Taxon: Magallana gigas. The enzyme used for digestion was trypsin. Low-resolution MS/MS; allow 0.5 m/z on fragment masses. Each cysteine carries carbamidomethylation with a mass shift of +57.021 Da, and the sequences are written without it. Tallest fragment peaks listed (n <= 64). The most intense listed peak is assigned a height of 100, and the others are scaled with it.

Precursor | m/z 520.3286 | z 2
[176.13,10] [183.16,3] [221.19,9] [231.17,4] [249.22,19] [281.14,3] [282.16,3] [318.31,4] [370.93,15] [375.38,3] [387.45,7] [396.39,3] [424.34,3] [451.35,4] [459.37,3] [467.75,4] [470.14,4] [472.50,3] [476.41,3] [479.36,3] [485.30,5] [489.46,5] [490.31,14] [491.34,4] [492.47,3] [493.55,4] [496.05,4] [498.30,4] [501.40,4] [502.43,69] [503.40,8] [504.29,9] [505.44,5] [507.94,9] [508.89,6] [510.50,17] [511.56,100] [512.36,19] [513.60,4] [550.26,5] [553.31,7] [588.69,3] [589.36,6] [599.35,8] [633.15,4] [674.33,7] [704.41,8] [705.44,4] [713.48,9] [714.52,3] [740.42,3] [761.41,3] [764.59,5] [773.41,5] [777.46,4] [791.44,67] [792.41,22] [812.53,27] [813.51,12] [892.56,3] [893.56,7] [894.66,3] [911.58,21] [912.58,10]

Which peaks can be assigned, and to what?
y4 502.43; y5 599.35; y6 713.48; y7 812.53; y8 911.58; b4++ 221.19; b7 764.59; y4-NH3 485.30; b4-NH3 424.34; precursor-H2O++ 511.56; y4 isotope 503.40; y6 isotope 714.52; y7 isotope 813.51; y8 isotope 912.58

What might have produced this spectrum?
KVVNPLLEK
Confidence: 99%

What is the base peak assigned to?
The peak at m/z 511.56 is the ion precursor-H2O++, which here means the whole peptide after loss of water.

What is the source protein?
60S ribosomal protein L7a (CGI_10022058, K1QL67), residues 46 to 54; it is shared, with other genes numbering 2.

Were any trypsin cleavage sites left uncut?
Missed after K1; count 1.

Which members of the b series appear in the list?
b4 and b7.